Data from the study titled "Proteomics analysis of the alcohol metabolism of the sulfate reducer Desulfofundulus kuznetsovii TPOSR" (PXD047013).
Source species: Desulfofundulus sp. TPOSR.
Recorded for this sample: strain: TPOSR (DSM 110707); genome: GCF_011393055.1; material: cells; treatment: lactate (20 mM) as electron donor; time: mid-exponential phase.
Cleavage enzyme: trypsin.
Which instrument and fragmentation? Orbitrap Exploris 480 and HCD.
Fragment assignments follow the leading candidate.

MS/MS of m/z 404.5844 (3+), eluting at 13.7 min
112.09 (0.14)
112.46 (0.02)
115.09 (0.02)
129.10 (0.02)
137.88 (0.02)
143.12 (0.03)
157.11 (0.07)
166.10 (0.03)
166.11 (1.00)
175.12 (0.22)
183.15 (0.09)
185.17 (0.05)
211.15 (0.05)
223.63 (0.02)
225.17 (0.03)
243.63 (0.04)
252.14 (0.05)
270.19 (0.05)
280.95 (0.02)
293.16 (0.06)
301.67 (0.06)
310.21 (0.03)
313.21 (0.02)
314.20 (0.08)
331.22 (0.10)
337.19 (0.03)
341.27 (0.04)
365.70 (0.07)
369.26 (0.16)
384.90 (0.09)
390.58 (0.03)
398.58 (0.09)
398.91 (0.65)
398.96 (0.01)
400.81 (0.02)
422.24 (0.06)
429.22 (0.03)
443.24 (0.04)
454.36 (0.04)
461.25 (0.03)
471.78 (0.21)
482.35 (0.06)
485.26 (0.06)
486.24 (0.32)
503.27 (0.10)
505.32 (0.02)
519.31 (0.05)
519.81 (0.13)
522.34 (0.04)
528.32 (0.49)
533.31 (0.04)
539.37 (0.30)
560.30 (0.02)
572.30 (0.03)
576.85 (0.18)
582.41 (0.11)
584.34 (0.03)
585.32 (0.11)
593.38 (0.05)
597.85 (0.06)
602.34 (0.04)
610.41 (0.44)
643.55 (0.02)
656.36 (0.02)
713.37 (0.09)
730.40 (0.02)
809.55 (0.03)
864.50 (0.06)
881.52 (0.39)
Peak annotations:
175.12 y1 +R
331.22 y2 +R
166.11 y2 2+
223.63 y3 2+ +D
503.27 y4 +G
252.14 y4 2+
602.34 y5 +V
301.67 y5 2+
337.19 y6 2+ +A
730.40 y7 +G
365.70 y7 2+
422.24 y8 2+ +I
471.78 y9 2+ +V
528.32 y10 2+ +I
270.19 b2 +RI
369.26 b3 +V
482.35 b4 +I
539.37 b5 +G
610.41 b6 +A
881.52 b9 +VGD
519.31 b10 2+ +R
157.11 y1-H2O
313.21 y2-H2O
314.20 y2-NH3
429.22 y3-NH3
485.26 y4-H2O
486.24 y4-NH3
243.63 y4-NH3 2+
585.32 y5-NH3
293.16 y5-NH3 2+
713.37 y7-NH3
519.81 y10-NH3 2+
522.34 b5-NH3
593.38 b6-NH3
864.50 b9-NH3
341.27 a3
454.36 a4
582.41 a6
398.58 p-H2O 3+
398.91 p-NH3 3+
112.09 imm(R-NH3)
Top candidate: RIVIGAVGDRR (99%)
Mods: none; Precursor mass error: +4.6 ppm; Cleavages seen: 10 of 10; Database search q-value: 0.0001; Order not shown by the fragments: none